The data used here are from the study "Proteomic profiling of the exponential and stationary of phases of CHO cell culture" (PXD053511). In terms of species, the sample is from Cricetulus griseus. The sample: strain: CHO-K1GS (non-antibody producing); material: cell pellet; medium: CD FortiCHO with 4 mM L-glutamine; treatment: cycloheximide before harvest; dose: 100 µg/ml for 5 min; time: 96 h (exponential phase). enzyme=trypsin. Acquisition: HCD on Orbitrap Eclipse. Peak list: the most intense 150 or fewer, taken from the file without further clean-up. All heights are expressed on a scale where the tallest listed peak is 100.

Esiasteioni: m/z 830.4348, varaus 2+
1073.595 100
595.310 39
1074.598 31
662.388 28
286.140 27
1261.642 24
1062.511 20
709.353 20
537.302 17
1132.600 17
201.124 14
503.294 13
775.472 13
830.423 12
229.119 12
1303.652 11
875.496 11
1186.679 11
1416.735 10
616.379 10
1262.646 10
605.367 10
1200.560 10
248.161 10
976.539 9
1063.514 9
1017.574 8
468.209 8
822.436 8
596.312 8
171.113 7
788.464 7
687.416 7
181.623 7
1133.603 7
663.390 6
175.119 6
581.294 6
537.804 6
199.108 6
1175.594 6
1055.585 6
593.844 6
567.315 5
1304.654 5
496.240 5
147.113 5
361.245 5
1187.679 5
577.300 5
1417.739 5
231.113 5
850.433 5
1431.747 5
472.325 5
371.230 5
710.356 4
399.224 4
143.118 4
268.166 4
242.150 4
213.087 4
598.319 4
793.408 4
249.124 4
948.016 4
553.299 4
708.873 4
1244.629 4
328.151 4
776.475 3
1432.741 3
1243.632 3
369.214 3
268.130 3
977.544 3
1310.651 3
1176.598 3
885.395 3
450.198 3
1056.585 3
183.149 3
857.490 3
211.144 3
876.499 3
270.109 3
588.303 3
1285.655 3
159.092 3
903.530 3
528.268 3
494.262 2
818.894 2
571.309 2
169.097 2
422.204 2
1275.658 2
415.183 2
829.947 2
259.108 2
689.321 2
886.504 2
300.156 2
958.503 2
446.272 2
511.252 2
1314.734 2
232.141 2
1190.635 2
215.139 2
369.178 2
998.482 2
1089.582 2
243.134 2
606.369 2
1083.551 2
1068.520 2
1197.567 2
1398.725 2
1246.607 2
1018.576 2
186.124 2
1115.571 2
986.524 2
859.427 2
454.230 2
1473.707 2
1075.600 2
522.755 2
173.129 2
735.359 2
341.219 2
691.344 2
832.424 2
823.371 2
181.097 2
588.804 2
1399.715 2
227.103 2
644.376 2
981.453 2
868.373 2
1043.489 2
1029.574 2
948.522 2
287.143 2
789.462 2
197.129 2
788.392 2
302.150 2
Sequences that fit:
  DLGLEDNQLGPFLTK | 0.99
Modifications: none
Monoisotopic mass: 1658.8516 Da
Matched intensity: 29%
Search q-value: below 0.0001
Protein's organism: Cricetulus griseus
Fragment matches: 662.388 [y6] | 286.140 [b3] | 1261.642 [y11] | 1132.600 [y10] | 201.124 [a2] | 775.472 [y7] | 229.119 [b2] | 1262.646 [y11 M+1] | 605.367 [y5] | 248.161 [y2] | 1017.574 [y9] | 1133.603 [y10 M+1] | 663.390 [y6 M+1] | 147.113 [y1] | 361.245 [y3] | 1431.747 [y13] | 371.230 [a4] | 399.224 [b4] | 268.166 [internal-LGP] | 1244.629 [y11-H2O M+1] | 776.475 [y7 M+1] | 1432.741 [y13 M+1] | 1243.632 [y11-H2O] | 268.130 [b3-H2O] | 885.395 [b8] | 903.530 [y8] | 528.268 [b5] | 415.183 [internal-GLED] | 886.504 [y8-NH3] | 300.156 [internal-GLE] | 998.482 [b9] | 606.369 [y5 M+1] | 1018.576 [y9 M+1] | 1115.571 [y10-NH3] | 644.376 [y6-H2O] | 981.453 [b9-NH3] | 868.373 [b8-NH3] | 287.143 [b3 M+1] | 302.150 [internal-GPF]
Likely interfering peptide: TPEPAVPTGPDLQLPTSTALGTLGR, 3+, precursor 830.45. Ions: 175.119 [y1] | 199.108 [b2] | 232.141 [y2] | 328.151 [b3] | 446.272 [y4] | 496.240 [b5] | 503.294 [y5] | 595.310 [b6] | 616.379 [y6] | 687.416 [y7] | 788.464 [y8] | 793.408 [b8] | 850.433 [b9] | 875.496 [y9] | 976.539 [y10] | 1062.511 [b11] | 1073.595 [y11] | 1175.594 [b12] | 1186.679 [y12] | 1303.652 [b13] | 1314.734 [y13] | 1416.735 [b14]